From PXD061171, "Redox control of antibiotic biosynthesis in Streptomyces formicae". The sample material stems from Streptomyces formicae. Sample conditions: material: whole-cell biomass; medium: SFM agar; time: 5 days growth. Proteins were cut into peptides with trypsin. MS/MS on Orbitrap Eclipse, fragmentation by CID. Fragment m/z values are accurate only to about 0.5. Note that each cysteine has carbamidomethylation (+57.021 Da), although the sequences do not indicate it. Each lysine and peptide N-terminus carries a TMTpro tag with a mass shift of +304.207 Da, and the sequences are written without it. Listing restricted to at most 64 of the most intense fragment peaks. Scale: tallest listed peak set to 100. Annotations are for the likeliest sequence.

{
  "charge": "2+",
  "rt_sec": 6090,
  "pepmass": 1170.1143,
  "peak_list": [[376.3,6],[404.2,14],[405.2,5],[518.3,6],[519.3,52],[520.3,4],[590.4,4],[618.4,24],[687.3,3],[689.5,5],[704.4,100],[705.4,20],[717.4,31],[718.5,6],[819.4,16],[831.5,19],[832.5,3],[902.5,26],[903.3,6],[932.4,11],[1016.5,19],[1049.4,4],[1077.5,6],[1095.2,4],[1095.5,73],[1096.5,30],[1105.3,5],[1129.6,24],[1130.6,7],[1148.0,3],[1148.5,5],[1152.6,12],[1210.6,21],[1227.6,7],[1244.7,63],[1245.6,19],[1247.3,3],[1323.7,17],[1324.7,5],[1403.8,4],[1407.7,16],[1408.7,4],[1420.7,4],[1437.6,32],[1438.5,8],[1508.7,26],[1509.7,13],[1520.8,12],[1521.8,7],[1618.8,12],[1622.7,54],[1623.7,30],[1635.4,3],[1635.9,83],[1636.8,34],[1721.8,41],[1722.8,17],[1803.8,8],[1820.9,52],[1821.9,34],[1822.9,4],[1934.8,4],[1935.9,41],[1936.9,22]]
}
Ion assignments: 405.2 y3, 518.3 y4, 704.4 y5, 819.4 y6, 932.4 y7, 1095.5 y8, 1210.6 y9, 1323.7 y10, 1437.6 y11, 1508.7 y12, 1622.7 y13, 1721.8 y14, 1820.9 y15, 1935.9 y16, 404.2 b1, 519.3 b2, 618.4 b3, 717.4 b4, 831.5 b5, 902.5 b6, 1016.5 b7, 1129.6 b8, 1244.7 b9, 1407.7 b10, 1520.8 b11, 1635.9 b12, 687.3 y5-NH3, 1077.5 y8-H2O, 1420.7 y11-NH3, 1227.6 b9-NH3, 1618.8 b12-NH3, 376.3 a1, 590.4 a3, 689.5 a4, 1803.8 y15-NH3 or b13-H2O, 520.3 b2 13C, 705.4 y5 13C, 718.5 b4 13C, 832.5 b5 13C, 903.3 b6 13C, 1096.5 y8 13C, 1130.6 b8 13C, 1245.6 b9 13C, 1324.7 y10 13C, 1408.7 b10 13C, 1438.5 y11 13C, 1509.7 y12 13C, 1521.8 b11 13C, 1623.7 y13 13C, 1636.8 b12 13C, 1722.8 y14 13C, 1936.9 y16 13C
Top hit: VDVVNANLDYLDWITER
Reliability: 99%
PTMs: only the fixed ones
Molecular formula: C99[13C]7H164N24[15N]2O33
Theoretical neutral mass: 2338.2130 Da
Matched intensity: 93%
Protein match: B12-binding domain-containing protein (KY5_0358, A0A291Q1K8)
Residues: 36-52
Organism: Streptomyces formicae